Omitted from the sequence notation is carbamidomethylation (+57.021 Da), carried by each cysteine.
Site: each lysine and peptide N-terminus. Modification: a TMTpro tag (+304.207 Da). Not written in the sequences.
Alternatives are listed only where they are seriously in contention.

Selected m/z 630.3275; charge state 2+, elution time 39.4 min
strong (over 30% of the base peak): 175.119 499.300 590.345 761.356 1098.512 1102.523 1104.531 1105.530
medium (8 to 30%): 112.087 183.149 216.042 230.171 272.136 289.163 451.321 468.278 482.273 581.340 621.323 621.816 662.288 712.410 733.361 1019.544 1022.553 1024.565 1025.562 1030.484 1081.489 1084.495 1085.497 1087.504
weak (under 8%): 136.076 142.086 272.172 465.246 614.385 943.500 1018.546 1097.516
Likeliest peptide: Y[Phospho]NVPLNR (0.99)
Mods: phosphorylation on Y1
Monoisotopic mass: 1258.6396 Da
Matched intensity: 41%
Backbone bonds with an ion: 5 of 6
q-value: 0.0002
Protein: LIM domain and actin-binding protein 1 (LIMA1, Q9UHB6)
Position in protein: 190-196
Taxon: Homo sapiens
Neutral mass: 1258.640 Da
Order taken from the database: P4-L5
What each peak is: 112.087 imm(R-17), 136.076 imm(Y), 175.119 y1, 216.042 imm(Y(ph)), 272.136 y2-17, 289.163 y2, 482.273 y4-17, 499.300 y4, 581.340 p-98(2+), 621.323 p-18(2+), 621.816 p-17(2+), 662.288 b2, 712.410 y6, 733.361 a3, 761.356 b3

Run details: Organism: Homo sapiens. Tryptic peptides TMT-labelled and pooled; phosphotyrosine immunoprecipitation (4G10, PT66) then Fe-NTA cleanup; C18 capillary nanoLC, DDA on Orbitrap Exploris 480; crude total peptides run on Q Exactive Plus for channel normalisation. Sample conditions: material: pancreatic cancer cells. Proteolytic enzyme: trypsin. Spectra from Orbitrap Exploris 480, fragmentation method HCD.